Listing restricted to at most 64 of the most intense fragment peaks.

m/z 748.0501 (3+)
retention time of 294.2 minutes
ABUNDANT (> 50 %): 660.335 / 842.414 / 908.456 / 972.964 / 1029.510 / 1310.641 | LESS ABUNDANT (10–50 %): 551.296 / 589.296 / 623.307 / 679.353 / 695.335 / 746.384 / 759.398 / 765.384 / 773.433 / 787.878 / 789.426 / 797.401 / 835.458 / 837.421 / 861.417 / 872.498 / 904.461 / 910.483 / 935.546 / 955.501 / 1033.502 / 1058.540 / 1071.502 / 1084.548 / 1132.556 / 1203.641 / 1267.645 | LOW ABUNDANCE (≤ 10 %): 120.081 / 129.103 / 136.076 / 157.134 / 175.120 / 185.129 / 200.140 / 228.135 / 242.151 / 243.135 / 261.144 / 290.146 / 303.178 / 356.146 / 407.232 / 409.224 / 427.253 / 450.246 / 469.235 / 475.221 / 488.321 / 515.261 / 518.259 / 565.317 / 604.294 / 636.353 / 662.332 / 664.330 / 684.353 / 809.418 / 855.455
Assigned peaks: y1 = 175.120 | y2 = 290.146 | y4 = 518.259 | y5 = 589.296 | y6 = 660.335 | y7 = 759.398 | y8 = 872.498 | y10 = 1058.540 | b2 = 200.140 | b9 = 1071.502 | y8-NH3 = 855.455 | b17-H2O^2+ = 910.483
Putative peptide: KATWTC(cam)PPEIADLVAAIDDR (probable)
Modifications: carbamidomethylation on C6
Molecular formula: C98H156N26O32S
Precursor error: +8.2 ppm
Neutral mass: 2241.128 Da

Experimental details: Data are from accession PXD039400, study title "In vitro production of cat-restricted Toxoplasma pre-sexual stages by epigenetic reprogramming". Organisms in this study: Homo sapiens and Toxoplasma gondii RH. Conditions of this sample: strain: RH AP2XII-1 mAID / AP2XI-2 mAID; material: infected human foreskin fibroblast cells; genotype: AP2XII-1 and AP2XI-2 conditional double knockdown (auxin-inducible degron); treatment: indole-3-acetic acid (AP2 depletion); time: 48 h; medium: DMEM with 10% fetal bovine serum. Protease: trypsin. Instrument: Q Exactive HF.